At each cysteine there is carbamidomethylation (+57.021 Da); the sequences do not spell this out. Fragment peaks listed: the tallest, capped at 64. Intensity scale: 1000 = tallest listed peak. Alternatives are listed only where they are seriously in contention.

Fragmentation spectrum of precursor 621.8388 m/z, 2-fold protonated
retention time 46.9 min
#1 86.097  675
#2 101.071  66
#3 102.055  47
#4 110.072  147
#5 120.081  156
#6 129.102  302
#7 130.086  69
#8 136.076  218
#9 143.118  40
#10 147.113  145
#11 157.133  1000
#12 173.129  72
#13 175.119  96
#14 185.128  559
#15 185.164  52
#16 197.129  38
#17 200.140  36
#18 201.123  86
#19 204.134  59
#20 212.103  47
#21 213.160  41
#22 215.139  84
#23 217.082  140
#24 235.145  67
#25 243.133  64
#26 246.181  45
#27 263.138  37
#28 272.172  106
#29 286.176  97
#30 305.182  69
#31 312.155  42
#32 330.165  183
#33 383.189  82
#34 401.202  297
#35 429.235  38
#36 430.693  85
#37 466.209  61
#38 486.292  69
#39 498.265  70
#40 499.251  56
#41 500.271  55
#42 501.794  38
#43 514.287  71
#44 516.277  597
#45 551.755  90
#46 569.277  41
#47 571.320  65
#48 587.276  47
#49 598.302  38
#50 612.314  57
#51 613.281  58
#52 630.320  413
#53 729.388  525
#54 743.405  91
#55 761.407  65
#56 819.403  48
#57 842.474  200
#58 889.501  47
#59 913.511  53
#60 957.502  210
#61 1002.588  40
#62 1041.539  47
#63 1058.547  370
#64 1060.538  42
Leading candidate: AITDIVNPNTGK
Reliability: 0.99
Also possible: none
Modified residues: none
Elemental formula: C53H91N15O19
Calculated monoisotopic mass: 1241.6616 Da
Error: +1.2 ppm
Share of listed intensity explained: 74%
From protein: Uncharacterized protein (A0A7M6W8J7)
Position in protein: 398-409
Organism: Nasonia vitripennis
Neutral mass: 1241.663 Da
Order taken from the database: A1-I2, P8-N9
Peak annotations: 157.133: a(2), 86.097: immonium L/I, 516.277: y(5), 185.128: b(2), 729.388: y(7), 630.320: y(6), 1058.547: y(10), 129.102: y(1)-H2O, 401.202: b(4), 957.502: y(9), 842.474: y(8), 330.165: ITD internal, 147.113: y(1), 217.082: TD internal, 286.176: b(3), 215.139: IT internal, 383.189: b(4)-H2O, 514.287: b(5), 498.265: y(5)-H2O, 305.182: y(3), 130.086: y(1)-NH3, 486.292: a(5), 204.134: y(2), 612.314: y(6)-H2O, 499.251: y(5)-NH3, 185.164: IV-CO internal, 212.103: NP internal, 312.155: ITD-H2O internal, 213.160: IV internal, 197.129: IT-H2O internal, 429.235: TDIV internal

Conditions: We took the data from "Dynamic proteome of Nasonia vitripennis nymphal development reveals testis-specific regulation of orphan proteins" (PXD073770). Sample source (organism): Nasonia vitripennis. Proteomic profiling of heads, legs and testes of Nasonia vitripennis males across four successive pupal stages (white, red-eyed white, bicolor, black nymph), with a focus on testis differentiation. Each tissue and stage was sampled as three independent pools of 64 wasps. Peptides were produced with trypsin as the protease. The instrument was Q Exactive HF.